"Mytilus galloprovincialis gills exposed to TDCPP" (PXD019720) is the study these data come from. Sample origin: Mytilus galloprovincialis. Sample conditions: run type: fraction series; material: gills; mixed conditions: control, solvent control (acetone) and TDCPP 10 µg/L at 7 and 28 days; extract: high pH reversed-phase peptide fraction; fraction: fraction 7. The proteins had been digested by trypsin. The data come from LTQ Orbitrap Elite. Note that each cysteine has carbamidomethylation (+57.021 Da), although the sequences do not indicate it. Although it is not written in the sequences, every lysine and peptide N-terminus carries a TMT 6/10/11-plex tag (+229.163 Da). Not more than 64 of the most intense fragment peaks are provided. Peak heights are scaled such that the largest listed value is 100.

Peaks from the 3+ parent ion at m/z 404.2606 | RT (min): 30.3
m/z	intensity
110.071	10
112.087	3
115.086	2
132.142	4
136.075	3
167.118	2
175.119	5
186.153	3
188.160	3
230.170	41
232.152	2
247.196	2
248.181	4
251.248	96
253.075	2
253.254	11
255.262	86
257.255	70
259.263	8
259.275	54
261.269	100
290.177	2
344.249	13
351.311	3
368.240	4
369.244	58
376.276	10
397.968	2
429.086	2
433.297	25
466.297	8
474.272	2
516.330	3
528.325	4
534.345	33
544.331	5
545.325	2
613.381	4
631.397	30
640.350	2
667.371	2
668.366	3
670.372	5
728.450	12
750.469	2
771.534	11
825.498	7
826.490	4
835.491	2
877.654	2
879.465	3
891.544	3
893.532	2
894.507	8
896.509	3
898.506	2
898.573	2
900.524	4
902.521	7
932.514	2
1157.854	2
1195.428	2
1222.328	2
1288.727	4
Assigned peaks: 376.28 -> y1 +K; 433.30 -> y2 +G; 534.35 -> y3 +T; 631.40 -> y4 +P; 728.45 -> y5 +P; 825.50 -> y6 +P; 835.49 -> b6; 516.33 -> y3-H2O; 613.38 -> y4-H2O; 466.30 -> b2-NH3; 112.09 -> imm(R-NH3); 230.17 -> whole tag
Best candidate: RPPPTGK
Confidence in the match: very high
Modified residues: only the fixed ones
Elemental formula: C49[13C]8H97N13[15N]2O13
Theoretical neutral mass: 1209.7599 Da
Precursor mass error: +0.0 ppm
Backbone bonds with an ion: 6 of 6
Neutral mass: 1209.760 Da
Order not fixed by the main ion series: none